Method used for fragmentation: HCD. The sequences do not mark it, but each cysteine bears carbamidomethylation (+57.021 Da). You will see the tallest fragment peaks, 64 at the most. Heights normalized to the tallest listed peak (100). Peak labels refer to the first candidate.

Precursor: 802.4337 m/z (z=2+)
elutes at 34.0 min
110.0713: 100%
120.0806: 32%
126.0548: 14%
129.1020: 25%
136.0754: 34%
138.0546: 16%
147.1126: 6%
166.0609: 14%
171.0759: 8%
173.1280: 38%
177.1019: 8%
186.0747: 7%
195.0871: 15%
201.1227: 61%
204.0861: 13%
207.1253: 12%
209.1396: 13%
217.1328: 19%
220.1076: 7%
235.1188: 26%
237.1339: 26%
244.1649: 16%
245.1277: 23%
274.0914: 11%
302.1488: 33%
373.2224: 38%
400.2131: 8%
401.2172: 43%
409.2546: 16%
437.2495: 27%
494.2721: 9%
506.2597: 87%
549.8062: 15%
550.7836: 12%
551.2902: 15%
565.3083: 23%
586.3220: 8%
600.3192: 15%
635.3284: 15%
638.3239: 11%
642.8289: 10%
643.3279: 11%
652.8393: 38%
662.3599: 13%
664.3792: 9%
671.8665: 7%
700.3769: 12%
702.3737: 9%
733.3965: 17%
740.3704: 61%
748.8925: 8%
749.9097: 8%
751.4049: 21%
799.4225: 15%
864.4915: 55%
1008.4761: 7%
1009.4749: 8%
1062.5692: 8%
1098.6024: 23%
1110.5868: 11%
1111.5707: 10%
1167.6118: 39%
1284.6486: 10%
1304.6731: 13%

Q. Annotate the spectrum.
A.
* 506.2597 = y_5
* 740.3704 = y_7 +PH
* 1110.5868 = y_11
* 1167.6118 = y_12 +G
* 1304.6731 = y_13 +H
* 652.8393 = y_13++
* 702.3737 = y_14++ +V
* 201.1227 = b_2 +TV
* 437.2495 = b_4 +VH
* 494.2721 = b_5 +G
* 551.2902 = b_6 +G
* 638.3239 = b_7 +S
* 751.4049 = b_8 +L
* 864.4915 = b_9 +I
* 1098.6024 = b_11 +PH
* 549.8062 = b_11++
* 671.8665 = b_13++ +PF
* 700.3769 = b_14++ +G
* 749.9097 = b_15++ +V
* 733.3965 = b_8-H2O
* 173.1280 = a_2
* 409.2546 = a_4
* 195.0871 = int. HG
* 207.1253 = int. PH-CO
* 209.1396 = int. VH-CO
* 217.1328 = int. PF-CO
* 235.1188 = int. PH
* 237.1339 = int. VH
* 245.1277 = int. PF
* 302.1488 = int. PFG
* 401.2172 = int. PFGV
* 635.3284 = int. PHPFGV
* 110.0713 = immonium H
* 120.0806 = immonium F

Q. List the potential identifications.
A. TVVHGGSLIPHPFGVS, 99%

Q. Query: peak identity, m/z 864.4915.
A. What appears at m/z 864.4915 is b_9, namely the first 9 residues (TVVHGGSLI), charge 1+.